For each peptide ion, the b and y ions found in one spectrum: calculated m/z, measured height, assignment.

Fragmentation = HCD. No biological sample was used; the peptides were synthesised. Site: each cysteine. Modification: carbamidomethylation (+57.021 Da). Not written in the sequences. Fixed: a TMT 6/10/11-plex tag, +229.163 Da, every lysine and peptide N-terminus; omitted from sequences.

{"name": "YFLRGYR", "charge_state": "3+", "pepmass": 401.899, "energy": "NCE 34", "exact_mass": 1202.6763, "peaks": [[175.119, 519, "y1"], [198.106, 20, "y3²⁺"], [276.156, 50, "y4²⁺"], [332.698, 70, "y5²⁺"], [338.182, 90, "y2"], [393.234, 999, "b1"], [395.204, 919, "y3"], [405.247, 250, "b4²⁺"], [406.232, 260, "y6²⁺"], [433.758, 170, "b5²⁺"], [515.290, 200, "b6²⁺"], [540.302, 889, "b2"], [551.305, 10, "y4"], [653.386, 120, "b3"]]}

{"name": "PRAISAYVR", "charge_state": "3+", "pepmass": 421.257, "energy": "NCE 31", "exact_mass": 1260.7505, "peaks": [[175.119, 999, "y1"], [219.129, 20, "y3²⁺"], [242.166, 350, "b2²⁺"], [274.187, 70, "y2"], [277.684, 100, "b3²⁺"], [334.226, 30, "b4²⁺"], [377.742, 90, "b5²⁺"], [413.261, 549, "b6²⁺"], [437.251, 260, "y3"], [494.793, 879, "b7²⁺"], [508.288, 420, "y4"], [544.327, 360, "b8²⁺"], [595.320, 879, "y5"], [708.404, 180, "y6"], [754.477, 20, "b5"], [779.441, 220, "y7"], [825.514, 230, "b6"], [988.578, 200, "b7"]]}

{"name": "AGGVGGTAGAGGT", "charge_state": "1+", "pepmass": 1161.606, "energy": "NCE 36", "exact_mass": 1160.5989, "peaks": [[177.087, 10, "y2"], [301.207, 509, "b1"], [358.229, 320, "b2"], [362.167, 20, "y5"], [415.250, 999, "b3"], [433.204, 30, "y6"], [514.319, 709, "b4"], [571.340, 490, "b5"], [591.273, 10, "y8"], [628.362, 549, "b6"], [648.295, 20, "y9"], [729.409, 659, "b7"], [800.446, 460, "b8"], [857.468, 639, "b9"], [861.406, 20, "y12"], [928.505, 330, "b10"], [985.526, 170, "b11"], [1042.548, 120, "b12"]]}

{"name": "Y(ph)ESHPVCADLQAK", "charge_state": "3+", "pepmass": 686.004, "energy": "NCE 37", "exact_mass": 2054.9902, "peaks": [[376.276, 999, "y1"], [413.670, 839, "b4²⁺"], [447.313, 929, "y2"], [462.197, 200, "b5²⁺"], [473.200, 140, "b1"], [511.731, 430, "b6²⁺"], [575.371, 639, "y3"], [591.746, 240, "b7²⁺"], [602.242, 250, "b2"], [615.839, 170, "y9²⁺"], [627.265, 120, "b8²⁺"], [684.778, 719, "b9²⁺"], [688.456, 539, "y4"], [689.274, 280, "b3"], [741.320, 150, "b10²⁺"], [803.482, 340, "y5"], [805.350, 50, "b11²⁺"], [826.333, 999, "b4"], [874.520, 290, "y6"], [1022.455, 60, "b6"], [1034.550, 559, "y7"], [1133.619, 80, "y8"], [1230.671, 120, "y9"]]}

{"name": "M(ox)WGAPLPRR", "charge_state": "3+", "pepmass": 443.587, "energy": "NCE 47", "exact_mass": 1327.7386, "peaks": [[175.119, 999, "y1"], [214.640, 140, "y3²⁺"], [271.182, 70, "y4²⁺"], [319.708, 150, "y5²⁺"], [355.227, 40, "y6²⁺"], [377.206, 100, "b1"], [383.738, 30, "y7²⁺"], [428.273, 230, "y3"], [476.777, 50, "y8²⁺"], [541.357, 30, "y4"], [563.285, 20, "b2"], [620.306, 50, "b3"], [638.410, 60, "y5"], [691.344, 20, "b4"], [709.447, 10, "y6"], [766.468, 60, "y7"]]}

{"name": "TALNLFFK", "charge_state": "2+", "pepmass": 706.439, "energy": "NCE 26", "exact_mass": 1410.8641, "peaks": [[331.218, 879, "b1"], [376.276, 999, "y1"], [402.255, 889, "b2"], [515.339, 999, "b3"], [523.344, 949, "y2"], [629.382, 759, "b4"], [670.413, 839, "y3"], [742.466, 559, "b5"], [783.497, 290, "y4"], [889.534, 330, "b6"], [897.540, 410, "y5"], [1010.624, 240, "y6"], [1036.603, 210, "b7"], [1081.661, 310, "y7"]]}

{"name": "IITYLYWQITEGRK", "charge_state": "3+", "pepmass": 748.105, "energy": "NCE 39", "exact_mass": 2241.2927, "peaks": [[266.692, 20, "y2²⁺"], [295.203, 350, "y3²⁺"], [343.254, 999, "b1"], [359.724, 40, "y4²⁺"], [376.276, 500, "y1"], [410.248, 100, "y5²⁺"], [456.338, 420, "b2"], [466.790, 80, "y6²⁺"], [530.819, 70, "y7²⁺"], [557.386, 350, "b3"], [589.398, 210, "y3"], [623.859, 180, "y8²⁺"], [705.391, 170, "y9²⁺"], [718.441, 70, "y4"], [720.449, 519, "b4"], [761.933, 160, "y10²⁺"], [819.489, 210, "y5"], [833.533, 649, "b5"], [843.464, 150, "y11²⁺"], [893.988, 280, "y12²⁺"], [932.573, 220, "y6"], [950.530, 480, "y13²⁺"], [996.597, 509, "b6"], [1060.631, 170, "y7"], [1182.676, 50, "b7"], [1246.711, 150, "y8"], [1409.774, 90, "y9"], [1522.858, 40, "y10"]]}

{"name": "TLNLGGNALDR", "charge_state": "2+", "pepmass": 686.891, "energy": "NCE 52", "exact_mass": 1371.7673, "peaks": [[175.119, 999, "y1"], [290.146, 70, "y2"], [323.169, 20, "y6²⁺"], [331.218, 549, "b1"], [403.230, 30, "y3"], [444.302, 220, "b2"], [474.267, 40, "y4"], [558.345, 410, "b3"], [645.331, 10, "y6"], [671.429, 40, "b4"], [702.353, 20, "y7"], [728.450, 60, "b5"], [785.472, 50, "b6"], [899.515, 30, "b7"]]}

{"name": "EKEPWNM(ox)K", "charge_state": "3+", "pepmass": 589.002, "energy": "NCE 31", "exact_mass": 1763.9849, "peaks": [[319.181, 20, "y3²⁺"], [358.739, 120, "b2²⁺"], [359.213, 100, "b1"], [376.276, 180, "y1"], [423.260, 999, "b3²⁺"], [460.747, 120, "y5²⁺"], [471.787, 150, "b4²⁺"], [523.311, 90, "y2"], [564.826, 440, "b5²⁺"], [621.848, 280, "b6²⁺"], [637.354, 160, "y3"], [695.365, 50, "b7²⁺"], [703.897, 60, "y7²⁺"], [716.471, 20, "b2"], [823.433, 30, "y4"], [845.513, 140, "b3"], [920.486, 180, "y5"], [1128.645, 20, "b5"], [1242.688, 10, "b6"]]}

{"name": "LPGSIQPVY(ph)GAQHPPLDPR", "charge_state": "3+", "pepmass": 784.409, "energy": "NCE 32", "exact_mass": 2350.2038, "peaks": [[175.119, 50, "y1"], [272.172, 999, "y2"], [343.254, 130, "b1"], [584.361, 30, "b4"], [694.388, 90, "y6"], [697.445, 40, "b5"], [763.861, 20, "y13²⁺"], [825.503, 110, "b6"], [829.419, 40, "b13²⁺"], [831.447, 10, "y7"], [1021.624, 10, "b8"], [1040.527, 260, "b17²⁺"], [1520.771, 20, "b12"], [1657.830, 20, "b13"]]}

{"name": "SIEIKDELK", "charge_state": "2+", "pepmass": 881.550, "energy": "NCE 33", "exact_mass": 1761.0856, "peaks": [[317.202, 330, "b1"], [376.276, 609, "y1"], [430.286, 240, "b2"], [489.360, 490, "y2"], [559.329, 719, "b3"], [572.853, 490, "b6²⁺"], [602.389, 350, "y6²⁺"], [618.402, 939, "y3"], [637.374, 140, "b7²⁺"], [666.911, 110, "y7²⁺"], [672.413, 260, "b4"], [693.916, 80, "b8²⁺"], [723.453, 80, "y8²⁺"], [733.429, 380, "y4"], [1029.671, 350, "b5"], [1090.687, 310, "y5"], [1144.698, 999, "b6"], [1203.771, 110, "y6"], [1273.740, 280, "b7"], [1332.814, 260, "y7"], [1386.824, 110, "b8"]]}